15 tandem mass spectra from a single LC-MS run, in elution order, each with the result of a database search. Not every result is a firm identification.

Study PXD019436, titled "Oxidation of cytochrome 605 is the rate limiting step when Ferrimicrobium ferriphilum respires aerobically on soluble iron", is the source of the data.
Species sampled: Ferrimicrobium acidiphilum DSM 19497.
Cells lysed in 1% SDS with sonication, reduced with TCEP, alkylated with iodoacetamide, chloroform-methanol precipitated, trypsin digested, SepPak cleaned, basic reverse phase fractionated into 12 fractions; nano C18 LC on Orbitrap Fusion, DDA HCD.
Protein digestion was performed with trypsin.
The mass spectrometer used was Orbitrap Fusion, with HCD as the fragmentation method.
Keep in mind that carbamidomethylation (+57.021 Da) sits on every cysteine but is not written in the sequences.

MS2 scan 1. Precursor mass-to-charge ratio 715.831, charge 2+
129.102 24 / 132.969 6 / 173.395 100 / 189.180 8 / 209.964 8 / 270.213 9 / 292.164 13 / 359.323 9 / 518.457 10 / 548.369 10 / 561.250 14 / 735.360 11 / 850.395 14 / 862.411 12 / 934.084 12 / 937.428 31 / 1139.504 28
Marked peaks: no ion series assigned
Candidate: unidentified

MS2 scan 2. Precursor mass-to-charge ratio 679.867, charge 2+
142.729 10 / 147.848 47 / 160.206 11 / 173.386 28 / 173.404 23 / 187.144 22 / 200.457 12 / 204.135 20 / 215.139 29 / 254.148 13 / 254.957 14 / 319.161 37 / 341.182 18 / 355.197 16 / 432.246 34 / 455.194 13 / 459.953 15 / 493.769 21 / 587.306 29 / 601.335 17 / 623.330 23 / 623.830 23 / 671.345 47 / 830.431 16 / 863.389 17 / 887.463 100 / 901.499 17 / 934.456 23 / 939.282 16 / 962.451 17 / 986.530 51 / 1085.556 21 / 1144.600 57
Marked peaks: no ion series assigned
Candidate: unidentified

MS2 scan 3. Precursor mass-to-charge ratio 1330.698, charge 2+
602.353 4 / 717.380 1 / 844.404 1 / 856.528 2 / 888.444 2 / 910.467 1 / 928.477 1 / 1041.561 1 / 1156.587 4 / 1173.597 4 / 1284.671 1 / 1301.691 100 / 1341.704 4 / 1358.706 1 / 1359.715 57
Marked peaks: no ion series assigned
Candidate: none found

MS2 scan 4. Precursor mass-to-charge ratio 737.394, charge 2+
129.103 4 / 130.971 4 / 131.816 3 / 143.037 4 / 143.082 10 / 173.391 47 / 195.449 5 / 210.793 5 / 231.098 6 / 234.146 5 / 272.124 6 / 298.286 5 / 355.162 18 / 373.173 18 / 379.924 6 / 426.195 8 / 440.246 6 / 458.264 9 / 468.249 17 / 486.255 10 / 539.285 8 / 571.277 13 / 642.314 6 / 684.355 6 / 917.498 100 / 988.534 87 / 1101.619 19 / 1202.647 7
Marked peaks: {"234.15": "y2+", "917.50": "y9+", "988.53": "y10+", "1101.62": "y11+", "143.08": "b2+", "272.12": "b3+", "373.17": "b4+", "486.26": "b5+", "129.10": "y1-H2O+", "355.16": "b4-H2O+", "468.25": "b5-H2O+", "539.29": "b6-H2O+", "458.26": "a5+", "231.10": "int. ET", "571.28": "int. PTATEA"}
Candidate: AAETIAPTATEAISK
Confidence in the match: 90%

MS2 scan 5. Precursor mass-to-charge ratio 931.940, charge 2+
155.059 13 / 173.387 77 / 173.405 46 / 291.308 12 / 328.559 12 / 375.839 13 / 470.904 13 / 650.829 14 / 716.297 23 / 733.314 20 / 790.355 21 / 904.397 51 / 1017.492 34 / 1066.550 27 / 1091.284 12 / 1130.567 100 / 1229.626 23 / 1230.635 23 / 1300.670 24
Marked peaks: {"790.36": "y6+", "904.40": "y7+", "1017.49": "y8+", "1130.57": "y9+", "1229.63": "y10+", "1300.67": "y11+", "650.83": "y11++", "733.31": "b7+", "716.30": "b7-NH3+", "1230.64": "y10+ isotope"}
Candidate: FDDNAAVLINDQM[Oxidation]QPR
Confidence in the match: 90%

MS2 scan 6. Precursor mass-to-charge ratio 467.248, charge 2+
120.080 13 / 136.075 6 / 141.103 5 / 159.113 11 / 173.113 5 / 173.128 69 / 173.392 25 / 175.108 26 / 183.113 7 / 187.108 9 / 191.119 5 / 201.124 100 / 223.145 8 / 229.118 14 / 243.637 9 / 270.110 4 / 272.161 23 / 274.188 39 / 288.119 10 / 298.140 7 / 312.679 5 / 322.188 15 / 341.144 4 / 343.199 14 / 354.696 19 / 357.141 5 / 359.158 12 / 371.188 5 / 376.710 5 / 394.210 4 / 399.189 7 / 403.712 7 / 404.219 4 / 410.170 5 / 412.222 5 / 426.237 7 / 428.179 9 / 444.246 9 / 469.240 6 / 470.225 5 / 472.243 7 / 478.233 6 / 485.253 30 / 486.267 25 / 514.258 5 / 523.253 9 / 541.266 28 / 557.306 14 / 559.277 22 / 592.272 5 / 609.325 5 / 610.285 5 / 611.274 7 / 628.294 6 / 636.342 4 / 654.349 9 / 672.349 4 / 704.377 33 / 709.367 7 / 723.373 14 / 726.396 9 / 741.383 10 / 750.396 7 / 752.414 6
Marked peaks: {"175.11": "y2+", "201.12": "b2+", "272.16": "b3+", "343.20": "b4+", "444.25": "b5+", "559.28": "b6+", "672.35": "b7+", "472.24": "y5-H2O+", "183.11": "b2-H2O+", "426.24": "b5-H2O+", "541.27": "b6-H2O+", "654.35": "b7-H2O+", "741.38": "b8-H2O+", "173.13": "a2+", "159.11": "int. SV-CO", "187.11": "int. SV", "229.12": "int. DL", "270.11": "int. ATD-H2O", "288.12": "int. ATD", "359.16": "int. AATD"}
Candidate: SLAATDLSVG
Confidence in the match: 95%

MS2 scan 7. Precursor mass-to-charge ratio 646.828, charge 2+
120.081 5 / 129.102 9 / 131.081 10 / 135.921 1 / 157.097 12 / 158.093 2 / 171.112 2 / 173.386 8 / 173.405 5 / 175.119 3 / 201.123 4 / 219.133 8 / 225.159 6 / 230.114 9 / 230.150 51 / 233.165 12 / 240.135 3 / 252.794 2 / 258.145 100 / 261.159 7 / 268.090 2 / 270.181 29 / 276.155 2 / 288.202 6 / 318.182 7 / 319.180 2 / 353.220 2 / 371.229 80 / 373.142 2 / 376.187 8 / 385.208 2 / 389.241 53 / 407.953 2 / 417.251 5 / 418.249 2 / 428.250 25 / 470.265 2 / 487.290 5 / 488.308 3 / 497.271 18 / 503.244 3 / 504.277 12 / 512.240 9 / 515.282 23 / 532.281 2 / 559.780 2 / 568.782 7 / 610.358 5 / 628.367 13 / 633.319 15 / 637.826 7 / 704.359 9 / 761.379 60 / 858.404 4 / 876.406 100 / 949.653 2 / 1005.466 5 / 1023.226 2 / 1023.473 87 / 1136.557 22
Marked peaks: {"175.12": "y1+", "288.20": "y2+", "504.28": "y4+", "633.32": "y5+", "704.36": "y6+", "761.38": "y7+", "1023.47": "y9+", "512.24": "y9++", "1136.56": "y10+", "568.78": "y10++", "157.10": "b2+", "270.18": "b3+", "417.25": "b4+", "532.28": "b5+", "876.41": "b9+", "158.09": "y1-NH3+", "559.78": "y10-H2O++", "858.40": "b9-H2O+", "129.10": "a2+", "637.83": "precursor-H2O++", "233.17": "int. LF-CO", "261.16": "int. LF", "376.19": "int. LFD", "120.08": "immonium F"}
Candidate: GVLFDGAESEIR
Confidence in the match: 99%

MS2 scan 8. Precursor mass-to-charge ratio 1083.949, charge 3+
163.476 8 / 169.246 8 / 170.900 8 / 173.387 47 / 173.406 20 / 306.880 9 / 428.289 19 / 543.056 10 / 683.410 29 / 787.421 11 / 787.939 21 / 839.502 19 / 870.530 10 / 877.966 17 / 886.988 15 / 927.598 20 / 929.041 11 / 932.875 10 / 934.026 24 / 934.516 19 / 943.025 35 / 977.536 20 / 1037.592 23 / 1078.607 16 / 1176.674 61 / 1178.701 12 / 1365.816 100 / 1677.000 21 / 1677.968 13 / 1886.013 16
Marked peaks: {"428.29": "y4+", "927.60": "y9+", "1365.82": "y13+", "683.41": "y13++", "1677.00": "y16+", "1037.59": "y19++", "1176.67": "b11+", "943.03": "b17++", "1078.61": "y20-NH3++", "877.97": "b16-NH3++", "934.03": "b17-H2O++", "934.52": "b17-NH3++"}
Candidate: AKPITNTTHLVPWNPTLPNQVATITIPALK
Confidence in the match: 60%

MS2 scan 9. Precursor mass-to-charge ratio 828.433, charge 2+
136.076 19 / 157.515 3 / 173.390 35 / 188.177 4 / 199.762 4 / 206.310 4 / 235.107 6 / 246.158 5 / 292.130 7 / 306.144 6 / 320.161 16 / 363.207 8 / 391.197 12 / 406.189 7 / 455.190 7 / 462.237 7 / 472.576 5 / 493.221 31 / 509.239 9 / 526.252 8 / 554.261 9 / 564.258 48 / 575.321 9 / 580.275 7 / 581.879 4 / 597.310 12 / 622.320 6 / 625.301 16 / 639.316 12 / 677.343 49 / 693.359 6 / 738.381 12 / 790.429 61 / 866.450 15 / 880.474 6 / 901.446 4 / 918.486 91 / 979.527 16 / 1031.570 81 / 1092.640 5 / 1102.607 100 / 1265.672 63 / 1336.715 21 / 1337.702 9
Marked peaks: {"246.16": "y2+", "406.19": "y3+", "493.22": "y4+", "564.26": "y5+", "677.34": "y6+", "790.43": "y7+", "918.49": "y8+", "1031.57": "y9+", "1102.61": "y10+", "1265.67": "y11+", "1336.72": "y12+", "320.16": "b3+", "391.20": "b4+", "554.26": "b5+", "625.30": "b6+", "738.38": "b7+", "866.45": "b8+", "979.53": "b9+", "363.21": "a4+", "597.31": "a6+", "235.11": "int. YA", "292.13": "int. GYA", "306.14": "int. AYA", "136.08": "immonium Y"}
Candidate: VGYAYALQLIASCAR
Confidence in the match: 99%

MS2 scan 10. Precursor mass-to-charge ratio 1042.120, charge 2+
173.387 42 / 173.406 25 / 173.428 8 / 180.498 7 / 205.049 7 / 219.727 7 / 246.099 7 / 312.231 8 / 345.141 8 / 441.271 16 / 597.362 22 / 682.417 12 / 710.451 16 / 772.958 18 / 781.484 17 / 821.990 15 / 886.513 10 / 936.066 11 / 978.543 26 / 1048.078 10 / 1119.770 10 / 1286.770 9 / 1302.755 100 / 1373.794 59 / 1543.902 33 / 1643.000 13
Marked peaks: {"978.54": "y8+", "1302.76": "y11+", "1373.79": "y12+", "1543.90": "y14+", "821.99": "y15++", "886.51": "y16++", "312.23": "b3+", "441.27": "b4+", "597.36": "b6+", "710.45": "b7+", "781.48": "b8+"}
Candidate: LVVEVGIAPVKPAEFVIFR
Confidence in the match: 90%

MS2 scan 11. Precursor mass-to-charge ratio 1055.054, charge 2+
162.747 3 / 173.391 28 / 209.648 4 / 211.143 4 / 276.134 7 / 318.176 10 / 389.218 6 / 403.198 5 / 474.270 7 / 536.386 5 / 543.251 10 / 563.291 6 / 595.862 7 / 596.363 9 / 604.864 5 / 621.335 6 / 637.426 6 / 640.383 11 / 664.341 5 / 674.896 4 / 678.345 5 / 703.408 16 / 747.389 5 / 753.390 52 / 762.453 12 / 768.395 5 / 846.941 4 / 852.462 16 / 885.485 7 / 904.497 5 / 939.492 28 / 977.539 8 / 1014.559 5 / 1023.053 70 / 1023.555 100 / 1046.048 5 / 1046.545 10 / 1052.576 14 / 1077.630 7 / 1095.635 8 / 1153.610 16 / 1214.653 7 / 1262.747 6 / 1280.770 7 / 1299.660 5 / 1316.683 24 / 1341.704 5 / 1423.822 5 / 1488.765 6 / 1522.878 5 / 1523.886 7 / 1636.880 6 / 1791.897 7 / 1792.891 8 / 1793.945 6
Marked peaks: {"318.18": "y3+", "474.27": "y5+", "621.34": "y6+", "768.40": "y7+", "276.13": "b2+", "389.22": "b3+", "1341.70": "b10+", "1488.77": "b11+", "846.94": "b13++", "1791.90": "b14+", "904.50": "b7-CH4SO+", "1023.05": "precursor-CH4SO++", "1046.05": "precursor-H2O++", "1046.55": "precursor-NH3++", "1023.56": "precursor-CH4SO++ isotope", "1792.89": "b14+ isotope"}
Candidate: FQILM[Oxidation]YRPLYFFGVGNK
Confidence in the match: 90%

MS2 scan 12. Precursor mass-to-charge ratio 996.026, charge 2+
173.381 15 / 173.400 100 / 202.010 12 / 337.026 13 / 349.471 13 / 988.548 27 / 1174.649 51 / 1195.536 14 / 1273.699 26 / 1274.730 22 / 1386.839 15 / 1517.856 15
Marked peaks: {"988.55": "y9+", "1174.65": "y11+", "1273.70": "y12+"}
Candidate: AALSDM[Oxidation]IVSVEQAIATISR
Confidence in the match: 60%

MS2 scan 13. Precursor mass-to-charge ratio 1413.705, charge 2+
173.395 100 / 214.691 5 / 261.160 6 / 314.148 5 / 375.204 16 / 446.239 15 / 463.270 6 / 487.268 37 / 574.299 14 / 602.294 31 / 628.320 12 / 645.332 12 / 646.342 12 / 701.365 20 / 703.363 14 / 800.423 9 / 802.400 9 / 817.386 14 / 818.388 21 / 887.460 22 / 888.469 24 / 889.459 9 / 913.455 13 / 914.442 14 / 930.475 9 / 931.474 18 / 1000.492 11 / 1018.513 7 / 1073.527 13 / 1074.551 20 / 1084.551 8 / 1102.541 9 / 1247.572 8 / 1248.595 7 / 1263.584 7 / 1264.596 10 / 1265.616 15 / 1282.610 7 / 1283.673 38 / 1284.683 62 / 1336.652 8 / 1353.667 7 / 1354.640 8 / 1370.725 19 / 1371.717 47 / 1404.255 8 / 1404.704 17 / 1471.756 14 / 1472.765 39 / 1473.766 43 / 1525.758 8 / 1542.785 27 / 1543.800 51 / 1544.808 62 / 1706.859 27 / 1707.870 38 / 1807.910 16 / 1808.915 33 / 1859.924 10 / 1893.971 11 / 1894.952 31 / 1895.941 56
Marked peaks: no ion series assigned
Candidate: unidentified
Several fragments fit a peptide of similar m/z: FLNAQAGDLSTYATSPIWSVVDGPWK, 2+, precursor 1412.20. Ions: b2+ 261.16, b3+ 375.20, b4+ 446.24, y4+ 487.27, b5+ 574.30, y5+ 602.29, b6+ 645.33, y6+ 701.37, b8+ 817.39, y8+ 887.46, y11+ 1283.67, y13+ 1471.76, y14+ 1542.79

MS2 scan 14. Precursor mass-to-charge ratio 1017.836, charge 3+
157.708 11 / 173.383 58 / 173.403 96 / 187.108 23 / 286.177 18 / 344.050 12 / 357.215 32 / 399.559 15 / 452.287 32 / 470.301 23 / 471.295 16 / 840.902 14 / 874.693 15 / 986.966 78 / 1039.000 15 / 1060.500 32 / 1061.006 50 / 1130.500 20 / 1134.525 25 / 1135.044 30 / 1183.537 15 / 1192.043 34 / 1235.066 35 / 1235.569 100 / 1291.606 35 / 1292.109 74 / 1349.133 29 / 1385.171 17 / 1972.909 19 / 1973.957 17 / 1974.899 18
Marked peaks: {"1130.50": "y11+", "1972.91": "y19+", "986.97": "y19++", "1060.50": "y20++", "1235.07": "y23++", "1291.61": "y24++", "187.11": "b2+", "286.18": "b3+", "357.22": "b4+", "470.30": "b5+", "452.29": "b5-H2O+", "1061.01": "y20++ isotope", "1235.57": "y23++ isotope", "1292.11": "y24++ isotope"}
Candidate: SVVALLSDFFPMTTGELIHVDGGYHAFGA
Confidence in the match: 90%

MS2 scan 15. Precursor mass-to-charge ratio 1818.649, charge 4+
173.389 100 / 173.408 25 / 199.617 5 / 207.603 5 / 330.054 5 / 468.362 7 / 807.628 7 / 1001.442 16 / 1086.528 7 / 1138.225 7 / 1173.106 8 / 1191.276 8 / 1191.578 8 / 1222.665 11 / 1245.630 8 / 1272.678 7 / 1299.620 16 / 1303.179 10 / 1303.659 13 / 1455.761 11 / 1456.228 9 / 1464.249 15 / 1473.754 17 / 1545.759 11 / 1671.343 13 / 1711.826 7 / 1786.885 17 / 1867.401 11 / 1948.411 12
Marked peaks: no ion series assigned
Candidate: not identified